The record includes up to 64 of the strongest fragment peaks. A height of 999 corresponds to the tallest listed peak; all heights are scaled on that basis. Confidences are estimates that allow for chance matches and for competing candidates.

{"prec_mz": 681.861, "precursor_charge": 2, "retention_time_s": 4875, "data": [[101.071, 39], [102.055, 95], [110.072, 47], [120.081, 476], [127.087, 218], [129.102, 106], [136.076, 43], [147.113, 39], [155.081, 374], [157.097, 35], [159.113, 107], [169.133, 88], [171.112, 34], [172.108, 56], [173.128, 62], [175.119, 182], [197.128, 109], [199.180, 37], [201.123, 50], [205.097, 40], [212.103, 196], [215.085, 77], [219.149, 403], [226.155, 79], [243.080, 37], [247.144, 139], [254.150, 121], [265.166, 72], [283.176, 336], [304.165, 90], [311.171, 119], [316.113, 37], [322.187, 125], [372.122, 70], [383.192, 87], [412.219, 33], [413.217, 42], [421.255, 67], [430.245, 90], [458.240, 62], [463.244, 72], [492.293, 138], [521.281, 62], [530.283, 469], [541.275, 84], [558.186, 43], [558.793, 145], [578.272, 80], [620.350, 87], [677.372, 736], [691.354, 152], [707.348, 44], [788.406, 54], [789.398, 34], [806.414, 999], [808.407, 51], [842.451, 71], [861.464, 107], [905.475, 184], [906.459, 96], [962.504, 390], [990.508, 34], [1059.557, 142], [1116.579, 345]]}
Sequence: VFGPGVEGQAVFR, probability 99%
Modifications: none
Monoisotopic mass: 1361.7092 Da
Explained intensity: 75%
Bond coverage: 11 of 12
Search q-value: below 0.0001
Identified fragments: Imm-Q 101.071, Imm-E 102.055, Imm-F 120.081, internal-GP-CO 127.087, internal-GV-CO 129.102, internal-GP 155.081, internal-GV 157.097, internal-AV 171.112, y1 175.119, internal-FG 205.097, internal-GPG 212.103, a2 219.149, b2 247.144, internal-PGV 254.150, b3 304.165, internal-GPGV 311.171, y2 322.187, internal-PGVE 383.192, y3 421.255, a5 430.245, b5 458.240, y4 492.293, y10-H2O++ 521.281, y10++ 530.283, y11++ 558.793, y5 620.350, y6 677.372, y7-H2O 788.406, y7 806.414, y8 905.475, y9 962.504, y10 1059.557, y11 1116.579

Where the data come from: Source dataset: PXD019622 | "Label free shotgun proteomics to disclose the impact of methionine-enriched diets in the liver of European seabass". Source species: Dicentrarchus labrax. The sample: material: liver; time: 85 days of feeding. Proteolysis was carried out with trypsin. Instrument = Q Exactive.